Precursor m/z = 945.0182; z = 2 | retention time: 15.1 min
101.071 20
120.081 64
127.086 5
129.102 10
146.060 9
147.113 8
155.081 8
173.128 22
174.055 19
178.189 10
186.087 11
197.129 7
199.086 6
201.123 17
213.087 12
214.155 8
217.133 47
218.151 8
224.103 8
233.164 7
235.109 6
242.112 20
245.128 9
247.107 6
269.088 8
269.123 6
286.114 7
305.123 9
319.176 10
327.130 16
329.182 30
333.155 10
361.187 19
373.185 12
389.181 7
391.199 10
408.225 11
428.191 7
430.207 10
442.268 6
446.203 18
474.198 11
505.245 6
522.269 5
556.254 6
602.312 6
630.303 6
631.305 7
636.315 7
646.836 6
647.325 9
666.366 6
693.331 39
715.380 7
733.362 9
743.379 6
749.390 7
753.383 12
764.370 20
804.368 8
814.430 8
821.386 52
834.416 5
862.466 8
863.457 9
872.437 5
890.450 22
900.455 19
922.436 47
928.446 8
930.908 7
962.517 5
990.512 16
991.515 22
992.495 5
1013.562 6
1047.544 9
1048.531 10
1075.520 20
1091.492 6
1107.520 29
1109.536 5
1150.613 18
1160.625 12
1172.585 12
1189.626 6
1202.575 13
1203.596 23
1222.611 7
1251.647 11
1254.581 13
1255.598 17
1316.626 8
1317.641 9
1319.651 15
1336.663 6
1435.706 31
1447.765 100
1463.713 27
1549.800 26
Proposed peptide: SIQLPVTHLFSFGLSSR, very high
Mods: none
Molecular formula: C87H137N23O24
Calculated monoisotopic mass: 1888.0207 Da
Explained intensity: 25%
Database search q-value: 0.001
Precursor neutral mass: 1888.022 Da
Fragment assignments:
y6 666.366
y7 753.383
y8 900.455
y10 1150.613
y11 1251.647
y13 1447.765
b2 201.123
b3 329.182
b4 442.268
b15++ 814.430
y2-NH3 245.128
y13-H2O++ 715.380
a2 173.128
Q immonium 101.071
F immonium 120.081

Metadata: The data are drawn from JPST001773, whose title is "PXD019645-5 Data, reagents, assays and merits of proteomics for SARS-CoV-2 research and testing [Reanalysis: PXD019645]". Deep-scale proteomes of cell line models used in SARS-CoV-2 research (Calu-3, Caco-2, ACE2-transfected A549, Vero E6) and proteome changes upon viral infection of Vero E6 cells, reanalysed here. The sample was digested using trypsin. The measurements were made on Orbitrap Fusion Lumos.